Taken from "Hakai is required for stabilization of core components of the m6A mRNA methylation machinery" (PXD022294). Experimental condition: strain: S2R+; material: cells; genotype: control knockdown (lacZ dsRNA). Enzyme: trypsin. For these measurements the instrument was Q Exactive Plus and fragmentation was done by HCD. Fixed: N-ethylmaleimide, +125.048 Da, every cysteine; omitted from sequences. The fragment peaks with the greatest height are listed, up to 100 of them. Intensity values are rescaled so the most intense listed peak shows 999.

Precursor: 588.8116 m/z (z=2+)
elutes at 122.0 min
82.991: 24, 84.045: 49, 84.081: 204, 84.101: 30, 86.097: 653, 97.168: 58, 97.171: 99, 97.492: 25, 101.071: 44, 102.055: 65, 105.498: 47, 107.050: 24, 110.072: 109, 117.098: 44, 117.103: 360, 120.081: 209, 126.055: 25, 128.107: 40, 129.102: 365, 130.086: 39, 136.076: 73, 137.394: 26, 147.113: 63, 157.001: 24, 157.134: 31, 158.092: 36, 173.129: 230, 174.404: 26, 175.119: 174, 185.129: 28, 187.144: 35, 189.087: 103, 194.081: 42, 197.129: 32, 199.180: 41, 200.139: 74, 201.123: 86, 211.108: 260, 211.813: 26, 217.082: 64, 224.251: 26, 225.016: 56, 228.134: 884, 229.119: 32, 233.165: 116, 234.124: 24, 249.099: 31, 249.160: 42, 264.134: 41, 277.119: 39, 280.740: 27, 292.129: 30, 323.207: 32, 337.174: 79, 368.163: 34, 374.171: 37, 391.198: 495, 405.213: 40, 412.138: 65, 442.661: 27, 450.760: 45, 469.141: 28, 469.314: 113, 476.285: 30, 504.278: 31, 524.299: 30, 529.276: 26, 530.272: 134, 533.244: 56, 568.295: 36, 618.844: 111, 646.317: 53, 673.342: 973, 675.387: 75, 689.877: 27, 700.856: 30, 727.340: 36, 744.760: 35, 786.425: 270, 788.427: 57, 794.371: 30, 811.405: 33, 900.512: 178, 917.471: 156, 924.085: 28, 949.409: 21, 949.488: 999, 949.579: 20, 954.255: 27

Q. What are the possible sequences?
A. VQYLPSWQR 0.95

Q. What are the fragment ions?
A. 949.488 [y7] | 673.342 [y5] | 228.134 [b2] | 86.097 [immonium L/I] | 391.198 [b3] | 786.425 [y6] | 211.108 [b2-17] | 175.119 [y1] | 530.272 [y8-18^2+] | 337.174 [y5^2+] | 200.139 [a2] | 136.076 [immonium Y] | 84.045 [immonium Q-17] | 101.071 [immonium Q] | 264.134 [internal QY-28] | 405.213 [internal QYL] | 374.171 [b3-17] | 158.092 [y1-17] | 504.278 [b4] | 292.129 [internal QY] | 476.285 [a4]

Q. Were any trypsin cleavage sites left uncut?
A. No missed sites.

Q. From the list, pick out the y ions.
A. y1, y5, y6 and y7.

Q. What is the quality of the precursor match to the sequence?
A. Error in ppm: -0.1 (calculated m/z 588.8116).

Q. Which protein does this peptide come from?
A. Staphylococcal nuclease domain-containing protein 1 (Tudor-SN, Q9W0S7), residues 525 to 533.